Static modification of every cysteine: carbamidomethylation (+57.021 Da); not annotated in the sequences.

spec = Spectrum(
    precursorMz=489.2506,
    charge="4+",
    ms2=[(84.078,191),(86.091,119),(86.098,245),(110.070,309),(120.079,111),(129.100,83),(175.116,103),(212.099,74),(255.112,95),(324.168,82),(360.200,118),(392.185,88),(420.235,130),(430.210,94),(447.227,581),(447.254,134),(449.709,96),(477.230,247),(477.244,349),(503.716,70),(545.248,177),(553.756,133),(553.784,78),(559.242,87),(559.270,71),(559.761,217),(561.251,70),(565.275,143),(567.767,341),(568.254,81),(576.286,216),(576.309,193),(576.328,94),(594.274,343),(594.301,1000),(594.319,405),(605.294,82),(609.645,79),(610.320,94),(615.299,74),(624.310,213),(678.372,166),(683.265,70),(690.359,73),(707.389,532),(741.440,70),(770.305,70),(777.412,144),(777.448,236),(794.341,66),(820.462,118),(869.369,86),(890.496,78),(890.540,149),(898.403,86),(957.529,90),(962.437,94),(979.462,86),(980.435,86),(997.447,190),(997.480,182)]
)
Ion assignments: y1 +R (175.116), y3 +AN (360.200), y4 +S (447.227), y5 +F (594.301), y6 +L (707.389), y7 +L (820.462), y8 +H (957.529), b5 (559.270), b8 +DHS (898.403), b9 +V (997.447), b10²⁺ +H (567.767), b11²⁺ +L (624.310), y4-NH3 (430.210), y5-H2O (576.286), y6-NH3 (690.359), b7-NH3 (794.341), b9-H2O (979.462), b9-NH3 (980.435), b10-NH3²⁺ (559.242), b11-H2O²⁺ (615.299), int(HSV) (324.168), immonium L/I (86.098), immonium H (110.070), immonium F (120.079)
Best candidate: KSDVEDHSVHLLFSANR
Assignment confidence: high
Modified residues: none
Mass error: +1.5 ppm
Intensity explained: 49%
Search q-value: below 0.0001
Source protein: Thymidylate kinase (DTYMK, P23919)
Protein's organism: Homo sapiens

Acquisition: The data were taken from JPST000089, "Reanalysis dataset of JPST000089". Organism of origin: Homo sapiens. The sample: strain: TIG-120; material: dermal fibroblast cells. Enzyme: trypsin. Acquisition was done on TripleTOF 5600.